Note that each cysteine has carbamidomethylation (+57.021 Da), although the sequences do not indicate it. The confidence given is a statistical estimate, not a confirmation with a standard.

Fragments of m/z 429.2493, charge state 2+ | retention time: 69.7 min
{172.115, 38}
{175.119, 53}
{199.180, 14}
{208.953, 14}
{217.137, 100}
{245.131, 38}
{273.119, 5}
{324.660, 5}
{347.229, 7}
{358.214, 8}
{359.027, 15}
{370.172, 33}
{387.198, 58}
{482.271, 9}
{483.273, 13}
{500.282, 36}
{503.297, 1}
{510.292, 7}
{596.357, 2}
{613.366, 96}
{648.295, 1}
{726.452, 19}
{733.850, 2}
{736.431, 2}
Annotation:
175.119,y1 +R
387.198,y3 +PD
500.282,y4 +I
613.366,y5 +L
726.452,y6 +L
245.131,b2 +ML
358.214,b3 +L
273.119,y2-NH3
370.172,y3-NH3
482.271,y4-H2O
217.137,a2
Hits:
1. MLLIPDR (near certain)
Modified residues: none
Molecular formula: C38H68N10O10S
Calculated monoisotopic mass: 856.4841 Da
Cleavages seen: 5 of 6
Observed mass: 856.484 Da

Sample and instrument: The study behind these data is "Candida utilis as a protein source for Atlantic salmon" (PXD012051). The sample was taken from Salmo salar. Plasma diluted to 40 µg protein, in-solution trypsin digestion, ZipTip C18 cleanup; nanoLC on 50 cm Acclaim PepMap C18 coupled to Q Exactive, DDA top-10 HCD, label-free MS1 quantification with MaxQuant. Protease: trypsin. Instrument: Q Exactive.